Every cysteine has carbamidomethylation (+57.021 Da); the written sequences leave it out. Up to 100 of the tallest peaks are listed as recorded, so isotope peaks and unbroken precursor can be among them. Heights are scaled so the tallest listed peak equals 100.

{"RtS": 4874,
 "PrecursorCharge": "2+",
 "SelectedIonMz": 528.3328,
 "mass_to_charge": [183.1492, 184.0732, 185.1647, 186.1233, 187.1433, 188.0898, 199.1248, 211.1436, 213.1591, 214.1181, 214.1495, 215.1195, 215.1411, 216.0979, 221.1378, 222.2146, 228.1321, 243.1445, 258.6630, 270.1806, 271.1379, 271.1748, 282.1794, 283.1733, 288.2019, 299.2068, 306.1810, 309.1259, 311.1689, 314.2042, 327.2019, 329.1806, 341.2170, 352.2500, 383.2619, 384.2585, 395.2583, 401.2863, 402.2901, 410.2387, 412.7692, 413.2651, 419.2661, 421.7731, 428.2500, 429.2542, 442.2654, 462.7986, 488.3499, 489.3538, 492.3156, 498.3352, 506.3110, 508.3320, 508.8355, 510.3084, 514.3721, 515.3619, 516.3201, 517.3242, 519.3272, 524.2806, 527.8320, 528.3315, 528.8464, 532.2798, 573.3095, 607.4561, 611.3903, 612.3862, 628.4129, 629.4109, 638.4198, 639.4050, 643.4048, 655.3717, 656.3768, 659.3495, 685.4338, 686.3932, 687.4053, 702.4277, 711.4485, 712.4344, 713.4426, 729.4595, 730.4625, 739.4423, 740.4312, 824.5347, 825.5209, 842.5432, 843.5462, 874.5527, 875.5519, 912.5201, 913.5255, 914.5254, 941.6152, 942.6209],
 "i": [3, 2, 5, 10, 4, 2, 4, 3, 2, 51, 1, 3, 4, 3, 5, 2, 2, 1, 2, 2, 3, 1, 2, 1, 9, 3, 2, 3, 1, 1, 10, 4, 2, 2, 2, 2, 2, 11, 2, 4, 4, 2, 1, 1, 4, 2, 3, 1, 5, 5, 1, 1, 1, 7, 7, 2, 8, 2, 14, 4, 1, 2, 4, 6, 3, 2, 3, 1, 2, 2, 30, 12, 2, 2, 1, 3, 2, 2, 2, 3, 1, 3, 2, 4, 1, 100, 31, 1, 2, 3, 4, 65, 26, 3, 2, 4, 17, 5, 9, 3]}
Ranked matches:
1. [Carbamyl]-AVITNILLR (confident, 99%)
PTMs: carbamylation on the N-terminus | Monoisotopic mass: 1054.6499 Da | Error: +1.1 ppm | Matched intensity: 73% | From protein: Actin filament-associated protein 1 (AFAP1, Q8N556) | Protein positions: 29-37 | Measured neutral mass: 1054.651 Da | Stretches of unproven order: L8-R9
Peak identities:
| m/z | ion |
|---|---|
| 185.1647 | internal-VI-CO |
| 186.1233 | a2 |
| 213.1591 | internal-VI |
| 214.1181 | b2 |
| 215.1195 | b2+i |
| 216.0979 | internal-TN |
| 228.1321 | internal-NI |
| 271.1748 | y2-NH3 |
| 288.2019 | y2 |
| 299.2068 | a3 |
| 311.1689 | internal-ITN-H2O |
| 314.2042 | internal-VIT |
| 327.2019 | b3 |
| 329.1806 | internal-ITN |
| 341.2170 | internal-NIL |
| 384.2585 | y3-NH3 |
| 401.2863 | y3 |
| 402.2901 | y3+i |
| 410.2387 | b4-H2O |
| 412.7692 | y7-H2O^2 |
| 413.2651 | y7-NH3^2 |
| 421.7731 | y7^2 |
| 428.2500 | b4 |
| 429.2542 | b4+i |
| 442.2654 | internal-ITNI |
| 462.7986 | y8-NH3^2 |
| 514.3721 | y4 |
| 519.3272 | precursor-H2O^2 |
| 524.2806 | b5-H2O |
| 528.3315 | precursor^2 |
| 611.3903 | y5-NH3 |
| 628.4129 | y5 |
| 629.4109 | y5+i |
| 655.3717 | b6 |
| 656.3768 | b6+i |
| 711.4485 | y6-H2O |
| 712.4344 | y6-NH3 |
| 713.4426 | y6-NH3+i |
| 729.4595 | y6 |
| 730.4625 | y6+i |
| 824.5347 | y7-H2O |
| 825.5209 | y7-NH3 |
| 842.5432 | y7 |
| 843.5462 | y7+i |
| 941.6152 | y8 |
| 942.6209 | y8+i |

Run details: Sample source (organism): Homo sapiens. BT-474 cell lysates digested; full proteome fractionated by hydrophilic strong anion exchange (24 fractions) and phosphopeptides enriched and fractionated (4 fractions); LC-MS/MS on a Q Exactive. Protease: trypsin. The fragments were produced by HCD.